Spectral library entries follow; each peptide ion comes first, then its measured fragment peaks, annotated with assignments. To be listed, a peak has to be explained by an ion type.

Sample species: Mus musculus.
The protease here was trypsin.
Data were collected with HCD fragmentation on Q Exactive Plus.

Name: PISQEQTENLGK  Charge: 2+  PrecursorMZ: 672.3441
101.072 61 imm Q
102.055 49 imm E
129.103 112 y1-H2O
130.087 53 y1-NH3
147.113 97 y1
183.150 999 a2
201.124 33 internal-IS
204.135 178 y2
211.145 289 b2
216.098 61 internal-SQ
298.176 126 b3
311.172 58 internal-ISQ-H2O
317.219 71 y3
329.183 35 internal-ISQ
345.140 39 internal-SQE
426.234 35 b4
431.265 83 y4
558.265 305 y10-H2O^2
560.298 37 y5
661.353 97 y6
663.347 33 precursor-H2O^2
789.410 82 y7
913.426 29 b8
918.453 121 y8
1027.470 26 b9
1028.480 33 b9 iso1
1029.479 47 y9-NH3
1046.510 50 y9
1115.531 41 y10-H2O
1116.517 57 y10-NH3
1133.545 497 y10
1246.624 57 y11
P(correct): 0.99

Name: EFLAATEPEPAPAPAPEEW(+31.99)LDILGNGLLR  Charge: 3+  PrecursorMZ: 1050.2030
227.103 436 internal-EP
240.134 76 internal-APA
249.124 81 a2
266.150 138 internal-PAP
277.120 172 b2
288.204 176 y2
324.157 74 internal-PEP
337.187 421 internal-PAPA
356.144 156 internal-EPE
372.192 155 b3-H2O
390.202 147 b3
395.194 265 internal-PEPA
443.233 126 b4-H2O
458.309 148 y4
461.244 119 b4
505.279 109 internal-PAPAPA
524.236 76 internal-PAPEE
532.278 112 b5
563.285 299 internal-PEPAPA
572.353 187 y5
615.314 147 b6-H2O
629.375 999 y6
633.326 72 b6
687.299 99 internal-PEEW(+31.99)L
742.311 75 internal-PAPEEW(+31.99)
742.458 591 y7
744.353 223 b7-H2O
762.369 215 b7
802.328 256 internal-PEEW(+31.99)LD
828.934 363 y14^2
855.543 294 y8
912.982 214 y16^2
913.480 263 y16^2 iso1
970.571 383 y9
988.473 78 b9
997.026 155 y18^2
1083.668 156 y10
1156.556 84 b11
1157.551 84 b11 iso1
1284.694 97 y11-NH3
1301.732 119 y11
1324.639 142 b13
1430.765 157 y12
1492.740 115 b15
1656.859 599 y14
1727.901 68 y15
1824.953 340 y16
1993.041 89 y18
1994.031 135 y18 iso1
P(correct): 0.90

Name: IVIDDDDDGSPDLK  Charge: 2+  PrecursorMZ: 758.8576
129.103 154 y1-H2O
130.087 59 y1-NH3
147.113 144 y1
185.165 999 a2
201.123 59 internal-ID-CO
213.160 764 b2
229.118 100 internal-ID
242.185 30 y2-H2O
260.197 227 y2
326.244 34 b3
344.145 51 internal-IDD
461.114 31 internal-DDDD
472.278 346 y4
559.308 33 y5
616.332 163 y6
731.355 57 y7
846.382 96 y8
961.405 62 y9
1076.442 176 y10
1173.467 44 y11-H2O
1191.466 377 y11
1304.553 484 y12
1403.598 40 y13
P(correct): 0.99